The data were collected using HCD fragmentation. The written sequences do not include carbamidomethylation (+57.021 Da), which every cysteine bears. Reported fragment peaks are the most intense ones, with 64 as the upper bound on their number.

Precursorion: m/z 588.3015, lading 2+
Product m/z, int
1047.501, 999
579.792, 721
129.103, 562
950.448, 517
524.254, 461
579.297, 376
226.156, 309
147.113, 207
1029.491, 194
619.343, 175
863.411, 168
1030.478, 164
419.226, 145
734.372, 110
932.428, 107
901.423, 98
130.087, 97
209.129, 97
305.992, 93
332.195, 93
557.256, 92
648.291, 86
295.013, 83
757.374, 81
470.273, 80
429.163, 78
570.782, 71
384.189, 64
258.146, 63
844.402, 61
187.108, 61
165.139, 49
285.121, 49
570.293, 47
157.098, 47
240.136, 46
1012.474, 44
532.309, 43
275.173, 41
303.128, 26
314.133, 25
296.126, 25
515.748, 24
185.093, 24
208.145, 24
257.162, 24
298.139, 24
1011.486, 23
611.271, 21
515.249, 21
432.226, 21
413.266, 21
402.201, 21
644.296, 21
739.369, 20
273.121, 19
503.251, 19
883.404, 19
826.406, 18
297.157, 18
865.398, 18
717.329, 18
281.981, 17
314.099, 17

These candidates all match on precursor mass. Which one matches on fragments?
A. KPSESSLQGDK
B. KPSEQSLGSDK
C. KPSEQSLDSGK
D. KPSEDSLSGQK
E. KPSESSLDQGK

The answer is D, KPSEDSLSGQK.

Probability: 99%
Assigned peaks:
y1-H2O+: 129.10
y1-NH3+: 130.09
y1+: 147.11
internal PS-CO: 157.10
internal PS: 185.09
b2-H2O+: 208.15
b2-NH3+: 209.13
b2+: 226.16
y2-H2O+: 257.16
y2-NH3+: 258.15
internal SGQ: 273.12
y2+: 275.17
b6-NH3++: 314.13
y3+: 332.20
y4-NH3+: 402.20
y4+: 419.23
internal PSED: 429.16
b10++: 515.25
b10++ iso1: 515.75
y10++: 524.25
y5+: 532.31
b5+: 557.26
precursor-H2O++: 579.30
precursor-NH3++: 579.79
y6+: 619.34
b6+: 644.30
y7+: 734.37
b7-H2O+: 739.37
b7+: 757.37
b8-H2O+: 826.41
b8+: 844.40
y8+: 863.41
b9+: 901.42
y9-H2O+: 932.43
y9+: 950.45
b10-H2O+: 1011.49
b10+: 1029.49
y10-NH3+: 1030.48
y10+: 1047.50